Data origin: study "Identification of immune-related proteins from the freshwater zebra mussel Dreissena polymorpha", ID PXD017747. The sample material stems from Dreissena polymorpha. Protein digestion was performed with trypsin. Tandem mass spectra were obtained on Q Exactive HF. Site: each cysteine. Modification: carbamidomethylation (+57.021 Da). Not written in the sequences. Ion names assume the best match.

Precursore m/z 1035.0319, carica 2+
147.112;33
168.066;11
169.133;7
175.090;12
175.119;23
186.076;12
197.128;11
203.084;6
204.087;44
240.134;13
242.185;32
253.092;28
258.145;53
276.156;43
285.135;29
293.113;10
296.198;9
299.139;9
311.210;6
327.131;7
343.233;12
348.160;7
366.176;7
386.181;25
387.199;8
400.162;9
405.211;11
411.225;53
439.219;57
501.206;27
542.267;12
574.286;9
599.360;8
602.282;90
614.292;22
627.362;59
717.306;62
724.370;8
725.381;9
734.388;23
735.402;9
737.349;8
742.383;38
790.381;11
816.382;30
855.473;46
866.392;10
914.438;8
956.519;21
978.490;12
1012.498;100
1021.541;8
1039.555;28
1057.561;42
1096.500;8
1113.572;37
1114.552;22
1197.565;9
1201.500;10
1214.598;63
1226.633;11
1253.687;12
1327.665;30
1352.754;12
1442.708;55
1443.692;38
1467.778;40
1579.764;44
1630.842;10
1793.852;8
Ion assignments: 147.112 is y(1); 169.133 is int. PV-CO; 197.128 is int. PV; 242.185 is b(2); 253.092 is int. HD; 258.145 is y(2)-H2O; 276.156 is y(2); 285.135 is int. FH; 293.113 is int. YE; 296.198 is int. PVV; 299.139 is int. YY-CO; 327.131 is int. YY; 343.233 is b(3); 366.176 is int. HDI; 386.181 is int. TFH; 400.162 is int. FHD; 411.225 is int. PVVD; 439.219 is y(3); 501.206 is int. TFHD; 574.286 is int. PVVDY; 602.282 is y(4); 627.362 is b(5); 717.306 is y(5); 724.370 is b(6)-H2O; 725.381 is b(13)-H2O²⁺; 734.388 is b(13)²⁺; 737.349 is int. PVVDYY; 742.383 is b(6); 790.381 is y(13)²⁺; 816.382 is y(6); 855.473 is b(7); 914.438 is y(15)²⁺; 956.519 is b(8); 978.490 is y(16)²⁺; 1012.498 is y(8); 1039.555 is b(9)-H2O; 1057.561 is b(9); 1197.565 is y(10)-NH3; 1214.598 is y(10); 1253.687 is b(11); 1327.665 is y(11); 1352.754 is b(12); 1442.708 is y(12); 1467.778 is b(13); 1579.764 is y(13); 1630.842 is b(14)
Sequence: LKTFHDITTPVVDYYEK 99%
Modified residues: none
Chemical formula: C97H145N21O29
Theoretical neutral mass: 2068.0517 Da
Precursor mass error: -1.2 ppm
Share of listed intensity explained: 79%
Bond coverage: 15 of 16
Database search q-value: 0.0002
Protein match: adenylate kinase (DPMN_152544, A0A9D4FHM8)
Position in protein: 165-181
Protein's organism: Dreissena polymorpha
Observed mass: 2068.049 Da
Order taken from the database: P10-V11